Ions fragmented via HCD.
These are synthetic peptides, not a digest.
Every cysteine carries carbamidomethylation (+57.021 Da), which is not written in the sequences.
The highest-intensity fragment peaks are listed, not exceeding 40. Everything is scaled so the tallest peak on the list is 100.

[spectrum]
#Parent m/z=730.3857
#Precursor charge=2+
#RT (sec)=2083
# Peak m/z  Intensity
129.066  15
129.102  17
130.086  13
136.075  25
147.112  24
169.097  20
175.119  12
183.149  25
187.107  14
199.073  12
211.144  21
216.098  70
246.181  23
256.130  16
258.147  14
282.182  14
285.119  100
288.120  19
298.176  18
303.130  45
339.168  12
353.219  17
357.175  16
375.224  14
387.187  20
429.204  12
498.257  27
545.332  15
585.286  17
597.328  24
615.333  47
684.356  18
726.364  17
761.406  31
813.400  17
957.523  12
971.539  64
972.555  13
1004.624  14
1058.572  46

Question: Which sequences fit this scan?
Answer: TNSVSPISEAVEVK
Estimated confidence: high, 99%
Close rivals: -

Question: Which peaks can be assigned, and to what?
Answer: y1-H2O at 129.10, y1-NH3 at 130.09, y1 at 147.11, int(SV-H2O) at 169.10, int(PI-CO) at 183.15, int(SV) at 187.11, b2-NH3 at 199.07, int(PI) at 211.14, b2 at 216.10, y2 at 246.18, b3-H2O at 285.12, int(SEA) at 288.12, int(SPI) at 298.18, b3 at 303.13, y3 at 375.22, int(SEAV) at 387.19, int(PISEA) at 498.26, y5 at 545.33, int(PISEAV) at 597.33, y7 at 761.41, y9 at 971.54, y10 at 1058.57